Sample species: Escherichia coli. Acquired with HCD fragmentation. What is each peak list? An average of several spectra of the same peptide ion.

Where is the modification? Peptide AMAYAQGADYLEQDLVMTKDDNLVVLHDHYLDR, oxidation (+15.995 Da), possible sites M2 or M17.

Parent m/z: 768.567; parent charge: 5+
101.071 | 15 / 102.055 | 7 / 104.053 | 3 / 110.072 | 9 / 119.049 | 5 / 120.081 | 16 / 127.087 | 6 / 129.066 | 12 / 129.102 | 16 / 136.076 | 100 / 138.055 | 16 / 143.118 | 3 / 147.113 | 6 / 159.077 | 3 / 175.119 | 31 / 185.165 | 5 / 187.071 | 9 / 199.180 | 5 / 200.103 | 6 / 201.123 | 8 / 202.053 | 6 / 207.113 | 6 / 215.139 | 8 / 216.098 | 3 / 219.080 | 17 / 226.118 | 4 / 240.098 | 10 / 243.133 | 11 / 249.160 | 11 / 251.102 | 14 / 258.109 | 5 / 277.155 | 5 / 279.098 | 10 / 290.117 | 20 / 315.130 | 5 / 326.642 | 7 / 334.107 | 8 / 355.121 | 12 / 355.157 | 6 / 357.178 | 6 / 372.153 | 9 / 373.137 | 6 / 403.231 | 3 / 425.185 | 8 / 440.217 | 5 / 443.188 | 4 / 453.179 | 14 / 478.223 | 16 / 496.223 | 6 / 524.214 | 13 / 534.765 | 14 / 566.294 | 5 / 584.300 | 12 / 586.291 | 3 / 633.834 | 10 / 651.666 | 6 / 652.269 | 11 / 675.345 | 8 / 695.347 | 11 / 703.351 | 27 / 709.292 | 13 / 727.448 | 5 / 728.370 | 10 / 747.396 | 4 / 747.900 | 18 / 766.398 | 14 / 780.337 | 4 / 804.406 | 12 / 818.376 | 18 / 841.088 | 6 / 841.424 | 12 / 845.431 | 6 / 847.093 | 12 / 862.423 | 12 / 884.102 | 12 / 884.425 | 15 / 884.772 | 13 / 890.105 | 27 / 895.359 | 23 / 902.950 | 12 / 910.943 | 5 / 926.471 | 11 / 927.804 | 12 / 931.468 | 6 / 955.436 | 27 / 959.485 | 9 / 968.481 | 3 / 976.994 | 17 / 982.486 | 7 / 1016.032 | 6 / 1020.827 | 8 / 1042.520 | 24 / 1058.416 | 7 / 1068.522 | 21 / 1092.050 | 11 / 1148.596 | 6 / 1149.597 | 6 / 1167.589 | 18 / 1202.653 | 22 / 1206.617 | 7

The site that agrees with y22+++ at 890.105, b9+ at 895.359 and y17++ at 1042.520 is M2 and not M17. Modified at M2: AM[+15.9949]AYAQGADYLEQDLVMTKDDNLVVLHDHYLDR.

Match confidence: secure
Ion assignments:
- 136.08: imm Y
- 175.12: y1+
- 890.11: y22+++
- 955.44: y7+
- 703.35: y5+
- 1042.52: y17++
- 895.36: b9+
- 1068.52: y8+
- 290.12: b3+
- 1167.59: y9+
- 818.38: y6+
- 976.99: y16++
- 219.08: b2+
- 478.22: y7++
- 101.07: imm Q
- 453.18: b4+
- 251.10: internal DY-CO
- 534.77: y8++
- 524.21: b5+
- 709.29: b7+
- 804.41: y20+++
- 927.80: y23+++
- 129.07: internal GA
- 847.09: y21+++
- 584.30: y9++
- 355.12: internal EQD-H2O
- 862.42: y14++
- 243.13: internal LE
- 926.47: y15++
- 695.35: y17+++
- 1092.05: y18++
- 652.27: b6+
- 249.16: internal YL-CO
- 728.37: y18+++
- 633.83: y10++
- 240.10: internal EQ-H2O
- 279.10: internal DY
- 110.07: imm H
- 187.07: internal AD
- 372.15: internal QGAD
- 425.19: a4+
- 215.14: internal LE-CO
- 1058.42: b10+
- 102.06: imm E
- 357.18: internal QDL
- 651.67: y16+++
- 373.14: internal EQD
- 200.10: internal AQ
- 1148.60: y19++
- 496.22: a5+
- 258.11: internal EQ
- 566.29: y4+
- 277.16: internal YL
- 780.34: b8+
- 747.40: y12++
- 226.12: b3-CH4SO+
- 159.08: internal AD-CO
- 403.23: y3+
- 104.05: imm M
- 968.48: y16-NH3++